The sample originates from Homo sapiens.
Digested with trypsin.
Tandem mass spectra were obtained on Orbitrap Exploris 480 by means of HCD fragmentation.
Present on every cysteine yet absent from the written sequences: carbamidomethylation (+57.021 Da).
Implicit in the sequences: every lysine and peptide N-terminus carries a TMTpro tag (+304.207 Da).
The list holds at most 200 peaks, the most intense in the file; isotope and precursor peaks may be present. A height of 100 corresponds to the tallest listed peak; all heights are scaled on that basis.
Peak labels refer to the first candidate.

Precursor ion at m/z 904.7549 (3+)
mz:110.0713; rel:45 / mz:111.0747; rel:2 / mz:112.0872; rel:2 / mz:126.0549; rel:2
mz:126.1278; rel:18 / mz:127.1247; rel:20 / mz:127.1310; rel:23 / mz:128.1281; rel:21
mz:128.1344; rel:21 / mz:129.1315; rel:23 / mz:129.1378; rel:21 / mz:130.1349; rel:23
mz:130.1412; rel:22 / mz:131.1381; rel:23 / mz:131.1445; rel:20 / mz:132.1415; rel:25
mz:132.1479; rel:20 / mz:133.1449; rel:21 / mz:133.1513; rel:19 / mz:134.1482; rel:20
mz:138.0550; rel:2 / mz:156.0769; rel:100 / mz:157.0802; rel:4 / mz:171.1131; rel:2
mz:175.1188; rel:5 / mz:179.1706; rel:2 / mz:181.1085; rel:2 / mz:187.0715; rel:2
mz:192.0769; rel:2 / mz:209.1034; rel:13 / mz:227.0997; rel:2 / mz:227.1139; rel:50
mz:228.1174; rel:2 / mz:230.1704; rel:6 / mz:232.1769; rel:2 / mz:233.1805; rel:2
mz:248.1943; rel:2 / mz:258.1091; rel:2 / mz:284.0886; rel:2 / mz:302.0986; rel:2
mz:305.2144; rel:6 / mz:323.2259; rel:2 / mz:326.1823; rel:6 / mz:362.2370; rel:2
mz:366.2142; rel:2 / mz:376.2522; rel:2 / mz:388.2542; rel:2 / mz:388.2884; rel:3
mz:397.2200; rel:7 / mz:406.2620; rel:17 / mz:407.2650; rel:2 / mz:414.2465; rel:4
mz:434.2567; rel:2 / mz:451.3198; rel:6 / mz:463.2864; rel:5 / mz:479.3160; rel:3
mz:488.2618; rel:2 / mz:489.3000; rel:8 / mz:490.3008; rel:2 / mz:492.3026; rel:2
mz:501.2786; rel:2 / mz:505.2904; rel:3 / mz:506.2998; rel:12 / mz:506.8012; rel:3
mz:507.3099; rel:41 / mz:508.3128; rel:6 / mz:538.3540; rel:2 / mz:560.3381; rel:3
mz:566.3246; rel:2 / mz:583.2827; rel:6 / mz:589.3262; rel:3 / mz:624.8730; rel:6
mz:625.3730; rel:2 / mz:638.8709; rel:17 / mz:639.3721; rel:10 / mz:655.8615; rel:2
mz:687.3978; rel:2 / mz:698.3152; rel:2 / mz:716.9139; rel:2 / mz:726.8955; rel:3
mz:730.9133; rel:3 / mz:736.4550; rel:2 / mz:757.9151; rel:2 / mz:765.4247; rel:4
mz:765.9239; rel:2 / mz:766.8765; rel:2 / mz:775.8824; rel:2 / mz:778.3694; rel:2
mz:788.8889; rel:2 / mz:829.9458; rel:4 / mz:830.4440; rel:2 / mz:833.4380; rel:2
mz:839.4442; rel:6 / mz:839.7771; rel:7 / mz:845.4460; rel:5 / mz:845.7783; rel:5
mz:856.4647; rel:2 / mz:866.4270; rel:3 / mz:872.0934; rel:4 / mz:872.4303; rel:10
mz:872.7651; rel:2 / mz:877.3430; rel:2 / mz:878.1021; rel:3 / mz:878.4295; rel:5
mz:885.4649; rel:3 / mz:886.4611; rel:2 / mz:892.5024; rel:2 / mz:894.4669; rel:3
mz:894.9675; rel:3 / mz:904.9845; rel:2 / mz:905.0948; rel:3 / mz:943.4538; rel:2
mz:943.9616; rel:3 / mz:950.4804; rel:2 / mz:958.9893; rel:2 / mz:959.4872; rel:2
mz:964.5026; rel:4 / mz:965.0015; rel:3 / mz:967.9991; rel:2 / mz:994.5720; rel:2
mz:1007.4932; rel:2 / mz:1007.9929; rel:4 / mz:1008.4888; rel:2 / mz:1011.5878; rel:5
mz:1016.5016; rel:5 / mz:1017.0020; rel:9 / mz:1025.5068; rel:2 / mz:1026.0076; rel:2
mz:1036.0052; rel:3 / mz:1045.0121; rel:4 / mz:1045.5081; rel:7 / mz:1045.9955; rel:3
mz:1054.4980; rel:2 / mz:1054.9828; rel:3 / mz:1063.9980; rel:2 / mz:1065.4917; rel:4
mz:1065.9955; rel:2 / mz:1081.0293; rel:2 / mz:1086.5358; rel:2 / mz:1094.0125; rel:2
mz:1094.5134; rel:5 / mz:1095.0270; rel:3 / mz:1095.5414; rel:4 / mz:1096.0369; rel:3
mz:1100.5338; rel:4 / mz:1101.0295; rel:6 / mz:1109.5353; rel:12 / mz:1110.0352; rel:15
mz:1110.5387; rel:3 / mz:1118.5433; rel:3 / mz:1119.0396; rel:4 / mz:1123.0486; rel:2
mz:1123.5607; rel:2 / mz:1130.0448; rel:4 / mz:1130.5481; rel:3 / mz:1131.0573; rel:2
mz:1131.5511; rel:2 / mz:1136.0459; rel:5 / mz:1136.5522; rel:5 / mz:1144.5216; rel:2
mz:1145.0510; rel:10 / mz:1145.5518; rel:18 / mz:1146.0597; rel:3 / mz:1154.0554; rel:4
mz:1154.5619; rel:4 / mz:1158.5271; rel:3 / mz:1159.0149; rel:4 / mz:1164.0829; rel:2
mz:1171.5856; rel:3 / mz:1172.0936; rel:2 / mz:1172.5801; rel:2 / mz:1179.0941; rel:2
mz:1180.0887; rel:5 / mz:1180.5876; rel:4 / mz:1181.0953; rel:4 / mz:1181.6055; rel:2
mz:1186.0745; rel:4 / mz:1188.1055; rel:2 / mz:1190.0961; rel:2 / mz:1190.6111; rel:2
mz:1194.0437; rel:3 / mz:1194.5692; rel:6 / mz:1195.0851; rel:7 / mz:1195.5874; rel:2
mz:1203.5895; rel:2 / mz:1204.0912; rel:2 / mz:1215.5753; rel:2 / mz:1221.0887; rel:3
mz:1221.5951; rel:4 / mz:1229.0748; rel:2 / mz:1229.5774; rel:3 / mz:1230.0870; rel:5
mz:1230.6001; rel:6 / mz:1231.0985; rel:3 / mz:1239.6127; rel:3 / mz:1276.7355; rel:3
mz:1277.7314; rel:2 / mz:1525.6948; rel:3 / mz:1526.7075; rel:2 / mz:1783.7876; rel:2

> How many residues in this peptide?
23 residues long.

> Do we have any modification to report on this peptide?
Yes - phosphorylation on S13.

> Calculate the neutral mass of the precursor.
2711.243 Da, calculated as (m/z − 1.00728) × 3.

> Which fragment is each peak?
y1: 156.0769
y2: 227.1139
y3: 326.1823
y4: 397.2200
y6: 583.2827
y7: 698.3152
b1: 406.2620
b2: 507.3099
b7: 1011.5878
b7²⁺: 506.2998
b10: 1276.7355
b10²⁺: 638.8709
b11²⁺: 687.3978
b12²⁺: 730.9133
b15²⁺: 943.4538
b17²⁺: 1065.4917
b19²⁺: 1158.5271
b20²⁺: 1194.0437
y2-H2O: 209.1034
y21-H3PO4²⁺: 1054.4980
b2-H2O: 489.3000
b7-NH3: 994.5720
b13-H3PO4²⁺: 765.4247
b14-H3PO4²⁺: 829.9458
b15-H3PO4²⁺: 894.4669
b16-H3PO4²⁺: 958.9893
b17-H3PO4²⁺: 1016.5016
b18-H3PO4²⁺: 1045.0121
b19-H3PO4²⁺: 1109.5353
b20-H3PO4²⁺: 1145.0510
a2: 479.3160
parent-H3PO4³⁺: 872.0934
int AV: 171.1131
int GE: 187.0715
int GEA: 258.1091
int EDG-H2O: 284.0886
int EDG: 302.0986
int PPPGR: 505.2904
Imm-H: 110.0713
Imm-R-NH3: 112.0872
intact tag: 305.2144
reporter ion: 126.1278
reporter ion: 127.1247
reporter ion: 127.1310
reporter ion: 128.1281
reporter ion: 128.1344
reporter ion: 129.1315
reporter ion: 129.1378
reporter ion: 130.1349
reporter ion: 130.1412
reporter ion: 131.1381
reporter ion: 131.1445
reporter ion: 132.1415
reporter ion: 132.1479
reporter ion: 133.1449
reporter ion: 133.1513
reporter ion: 134.1482
Imm-H isotope: 111.0747
y1 isotope: 157.0802
y2 isotope: 228.1174
b1 isotope: 407.2650
b2-H2O isotope: 490.3008
b7²⁺ isotope: 506.8012
b2 isotope: 508.3128
b10²⁺ isotope: 639.3721
b13-H3PO4²⁺ isotope: 765.9239
b14-H3PO4²⁺ isotope: 830.4440
parent-H3PO4³⁺ isotope: 872.4303
parent-H3PO4³⁺ 2nd isotope: 872.7651
b15-H3PO4²⁺ isotope: 894.9675
b15²⁺ isotope: 943.9616
b16-H3PO4²⁺ isotope: 959.4872
b17-H3PO4²⁺ isotope: 1017.0020
b18-H3PO4²⁺ isotope: 1045.5081
b17²⁺ isotope: 1065.9955
b19-H3PO4²⁺ isotope: 1110.0352
b19-H3PO4²⁺ 2nd isotope: 1110.5387
b20-H3PO4²⁺ isotope: 1145.5518
b20-H3PO4²⁺ 2nd isotope: 1146.0597
b10 isotope: 1277.7314

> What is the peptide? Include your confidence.
TTPPPGRPPAPSS[Phospho]EEEDGEAVAH (probable, 90%); alternatively TTPPPGRPPAPS[Phospho]SEEEDGEAVAH (outside chance, 5%)
Too few site-determining ions to place the modification firmly.

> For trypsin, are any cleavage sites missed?
None.

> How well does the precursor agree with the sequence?
Theoretical m/z = 904.7540, thus error = +1.0 ppm.

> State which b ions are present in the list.
b1, b2, b7, b10, b11, b12, b15, b17, b19 and b20.